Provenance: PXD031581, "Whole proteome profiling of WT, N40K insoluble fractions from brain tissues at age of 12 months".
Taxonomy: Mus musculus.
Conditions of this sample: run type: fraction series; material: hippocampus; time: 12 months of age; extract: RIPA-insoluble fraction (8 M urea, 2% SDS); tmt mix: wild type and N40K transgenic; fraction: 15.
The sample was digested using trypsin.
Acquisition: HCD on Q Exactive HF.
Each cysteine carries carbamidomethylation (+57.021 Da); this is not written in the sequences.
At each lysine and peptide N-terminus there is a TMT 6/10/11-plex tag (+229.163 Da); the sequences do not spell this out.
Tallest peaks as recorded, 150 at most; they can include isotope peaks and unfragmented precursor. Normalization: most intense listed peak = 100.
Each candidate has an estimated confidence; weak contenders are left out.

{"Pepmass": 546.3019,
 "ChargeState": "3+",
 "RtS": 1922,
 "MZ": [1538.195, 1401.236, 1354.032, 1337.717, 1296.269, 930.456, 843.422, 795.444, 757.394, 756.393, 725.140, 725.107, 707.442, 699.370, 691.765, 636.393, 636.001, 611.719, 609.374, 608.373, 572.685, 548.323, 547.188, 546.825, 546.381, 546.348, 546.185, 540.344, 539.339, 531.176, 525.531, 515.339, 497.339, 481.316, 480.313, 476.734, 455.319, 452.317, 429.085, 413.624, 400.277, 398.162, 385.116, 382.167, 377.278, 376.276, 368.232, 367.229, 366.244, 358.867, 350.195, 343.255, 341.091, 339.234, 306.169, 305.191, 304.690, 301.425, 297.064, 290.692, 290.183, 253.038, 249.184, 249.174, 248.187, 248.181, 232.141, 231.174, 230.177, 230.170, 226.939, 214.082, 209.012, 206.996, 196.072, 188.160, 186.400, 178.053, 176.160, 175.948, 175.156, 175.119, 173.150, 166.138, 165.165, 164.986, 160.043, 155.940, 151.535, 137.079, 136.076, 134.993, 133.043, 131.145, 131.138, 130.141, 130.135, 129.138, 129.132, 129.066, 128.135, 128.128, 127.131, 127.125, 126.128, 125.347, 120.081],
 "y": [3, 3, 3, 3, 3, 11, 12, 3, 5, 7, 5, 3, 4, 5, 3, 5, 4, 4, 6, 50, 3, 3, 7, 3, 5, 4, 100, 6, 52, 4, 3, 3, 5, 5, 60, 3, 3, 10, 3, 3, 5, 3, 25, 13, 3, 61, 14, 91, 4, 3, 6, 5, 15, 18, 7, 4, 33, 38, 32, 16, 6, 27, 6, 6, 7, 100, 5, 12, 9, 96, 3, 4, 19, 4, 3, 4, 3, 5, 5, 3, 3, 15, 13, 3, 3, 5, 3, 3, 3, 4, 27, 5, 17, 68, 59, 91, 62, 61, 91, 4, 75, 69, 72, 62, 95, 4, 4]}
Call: HLQVSSGCYK
Confidence: firm
Molecular formula: C66[13C]8H119N17[15N]2O20S
Theoretical neutral mass: 1635.8809 Da
Error: +1.8 ppm
Cleavages seen: 9 of 9
From protein: Echinoderm microtubule-associated protein-like 5 (Eml5, Q8BQM8)
Residues: 1844-1853
Taxon: Mus musculus
Observed mass: 1635.884 Da
Order not fixed by the main ion series: none
What each peak is: 230.17 = tag ion; 126.13 = tag reporter; 367.23 = b1; 129.13 = tag reporter; 130.14 = tag reporter; 128.14 = tag reporter; 127.13 = tag reporter; 128.13 = tag reporter; 131.15 = tag reporter; 130.14 = tag reporter; 127.13 = tag reporter; 376.28 = y1; 129.14 = tag reporter; 480.31 = b2; 131.14 = tag reporter; 539.34 = y2; 608.37 = b3; 304.69 = b3 2+; 136.08 = Imm-Y; 339.23 = a1; 133.04 = Imm-C(cam); 368.23 = b1 iso1; 843.42 = y5; 231.17 = tag ion iso1; 930.46 = y6; 452.32 = a2; 756.39 = y4; 540.34 = y2 iso1; 609.37 = b3 iso1; 481.32 = b2 iso1; 699.37 = y3; 757.39 = y4 iso1; 305.19 = b3 2+ iso1; 707.44 = b4; 137.08 = Imm-Y iso1; 377.28 = y1 iso1